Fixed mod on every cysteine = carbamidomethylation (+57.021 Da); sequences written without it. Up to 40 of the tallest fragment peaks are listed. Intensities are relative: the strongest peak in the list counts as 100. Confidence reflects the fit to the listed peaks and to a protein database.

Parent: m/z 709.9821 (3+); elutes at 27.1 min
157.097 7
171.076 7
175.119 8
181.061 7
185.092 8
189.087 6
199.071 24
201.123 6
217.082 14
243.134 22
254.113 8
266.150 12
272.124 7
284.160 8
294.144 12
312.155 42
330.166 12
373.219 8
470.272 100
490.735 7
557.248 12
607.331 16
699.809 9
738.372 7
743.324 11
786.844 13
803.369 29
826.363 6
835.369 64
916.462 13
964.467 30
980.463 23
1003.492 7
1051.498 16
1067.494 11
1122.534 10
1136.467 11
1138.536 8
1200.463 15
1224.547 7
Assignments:
m/z 175.119: y1
m/z 373.219: y3
m/z 470.272: y4
m/z 607.331: y5
m/z 738.372: y6
m/z 964.467: y8
m/z 1051.498: y9
m/z 1122.534: y10
m/z 699.809: y12^2
m/z 743.324: y13^2
m/z 786.844: y14^2
m/z 835.369: y15^2
m/z 217.082: b2
m/z 330.166: b3
m/z 803.369: y15-CH4SO^2
m/z 826.363: y15-H2O^2
m/z 199.071: b2-H2O
m/z 312.155: b3-H2O
m/z 189.087: a2
m/z 157.097: internal-PS-CO
m/z 185.092: internal-PS
m/z 201.123: internal-SL
m/z 243.134: internal-LE
m/z 254.113: internal-PSS-H2O
m/z 272.124: internal-PSS
Top candidate: ESLEPSSM[Oxidation]EASPEMHPPTR
ID confidence: 75%
Alternative assignments: ESLEPSSMEASPEM[Oxidation]HPPTR (25%)
The fragments leave the site open.
Precursor neutral mass: 2126.924 Da

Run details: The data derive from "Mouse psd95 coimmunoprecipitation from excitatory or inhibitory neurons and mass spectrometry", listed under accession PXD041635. Species of origin: Mus musculus. Recorded for this sample: genotype: PSD95-GFP knock-in, Cre in CaMKII excitatory neurons; neuron type: excitatory; extract: GFP nanobody pull-down of PSD95 complexes. The digest was prepared with trypsin. MS2 spectra: HCD, acquired on LTQ.